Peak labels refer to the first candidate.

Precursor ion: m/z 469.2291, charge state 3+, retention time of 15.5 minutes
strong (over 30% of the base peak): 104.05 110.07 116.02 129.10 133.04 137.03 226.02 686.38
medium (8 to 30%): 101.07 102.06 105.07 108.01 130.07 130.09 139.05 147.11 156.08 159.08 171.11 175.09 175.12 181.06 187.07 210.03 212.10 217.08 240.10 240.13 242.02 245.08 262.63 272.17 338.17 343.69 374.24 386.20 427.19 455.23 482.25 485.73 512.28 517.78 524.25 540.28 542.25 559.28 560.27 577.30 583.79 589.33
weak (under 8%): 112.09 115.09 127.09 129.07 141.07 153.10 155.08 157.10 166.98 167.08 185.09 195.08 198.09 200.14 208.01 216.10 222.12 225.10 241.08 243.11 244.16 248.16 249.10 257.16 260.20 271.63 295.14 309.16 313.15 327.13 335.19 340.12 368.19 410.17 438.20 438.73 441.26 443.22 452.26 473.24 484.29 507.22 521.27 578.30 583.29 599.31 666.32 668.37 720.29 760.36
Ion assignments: imm(C(cam)) 133.04, y1-H2O 129.10, y6 686.38, y5 589.33, y6++ 343.69, y1 147.11, y1-NH3 130.09, imm(Q) 101.07, b5-H2O 542.25, imm(E) 102.06, y3 374.24, b3 386.20, b5 560.27, b4-H2O 455.23, b2-NH3 240.13, b4 473.24, y6-H2O 668.37, y4-H2O 484.29, b3-NH3++ 185.09, b2 257.16, b5-H2O++ 271.63, b6 720.29, y2 260.20, b3-H2O 368.19
Peptide call: KQESSC[+57.0215]PSQNLK
Reliability: almost certain
Modified residues: carbamidomethylation on C6
Calculated mass: 1404.6667 Da
Error: -0.9 ppm
Matched intensity: 35%
From protein: DCC-interacting protein 13-beta (APPL2, Q8NEU8)
Position in protein: 407-418
Taxon: Homo sapiens
Observed mass: 1404.665 Da

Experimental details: Derived from Homo sapiens. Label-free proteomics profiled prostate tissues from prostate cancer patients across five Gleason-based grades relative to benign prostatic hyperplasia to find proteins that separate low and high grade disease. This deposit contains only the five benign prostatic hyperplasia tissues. Sample conditions: material: prostate tissue; clinical group: benign prostatic hyperplasia. For digestion, trypsin was used. Acquisition: HCD on Q Exactive.